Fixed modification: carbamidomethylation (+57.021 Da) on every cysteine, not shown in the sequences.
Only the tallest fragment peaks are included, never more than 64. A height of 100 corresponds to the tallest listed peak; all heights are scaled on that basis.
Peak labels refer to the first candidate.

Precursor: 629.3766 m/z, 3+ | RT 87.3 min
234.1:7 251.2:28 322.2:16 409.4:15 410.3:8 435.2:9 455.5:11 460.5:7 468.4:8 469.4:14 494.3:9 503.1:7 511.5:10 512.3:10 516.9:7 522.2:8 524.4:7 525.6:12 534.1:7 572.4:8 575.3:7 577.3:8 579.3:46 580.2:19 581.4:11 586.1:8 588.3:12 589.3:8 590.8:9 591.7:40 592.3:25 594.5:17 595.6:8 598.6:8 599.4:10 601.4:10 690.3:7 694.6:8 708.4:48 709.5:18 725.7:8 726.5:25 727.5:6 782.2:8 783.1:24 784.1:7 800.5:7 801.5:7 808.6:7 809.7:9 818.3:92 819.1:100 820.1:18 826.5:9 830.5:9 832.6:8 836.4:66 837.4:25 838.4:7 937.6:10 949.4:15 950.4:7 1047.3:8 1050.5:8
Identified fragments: 409.4 (y(3) +LDR(+6)); 522.2 (y(4) +L); 579.3 (y(5) +G); 708.4 (y(6) +E); 836.4 (y(7) +Q); 949.4 (y(8) +I); 726.5 (y(12)++); 783.1 (y(13)++ +I); 818.3 (y(14)++ +A); 591.7 (y(15)+++ +H); 251.2 (b(2) +LH); 322.2 (b(3) +A); 435.2 (b(4) +I); 937.6 (b(8)); 469.4 (b(8)++); 1050.5 (b(9) +I); 690.3 (y(6)-H2O); 580.2 (y(5) isotope); 709.5 (y(6) isotope); 837.4 (y(7) isotope); 950.4 (y(8) isotope)
Potential peptides:
* LHAIK(+4)EQLIQEGLLDR(+6) (99%)
Modifications: a SILAC label on K5 and a heavy SILAC label on R16
Elemental formula: C77[13C]6H138[2H]4N24O25
Error: +2.6 ppm
Explained intensity: 53%
Cleavages seen: 10 of 15
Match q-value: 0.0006
Protein match: Protein deacetylase HDAC6 (HDAC6, Q9UBN7)
Residues: 112-127
Taxon: Homo sapiens
Observed mass: 1885.108 Da

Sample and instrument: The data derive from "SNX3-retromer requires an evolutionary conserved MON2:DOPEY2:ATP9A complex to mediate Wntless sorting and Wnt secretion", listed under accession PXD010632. Origin (species): Homo sapiens. Conditions of this sample: strain: RPE-1; material: cell lysate; extract: GFP nanotrap immunoprecipitation; silac channels: GFP (light), GFP-SNX3 (medium), GFP-SNX12 (heavy). The sample was digested using trypsin. Tandem mass spectra were obtained on LTQ Orbitrap Velos by means of CID fragmentation. The fragment scans are low resolution (about ±0.5 m/z).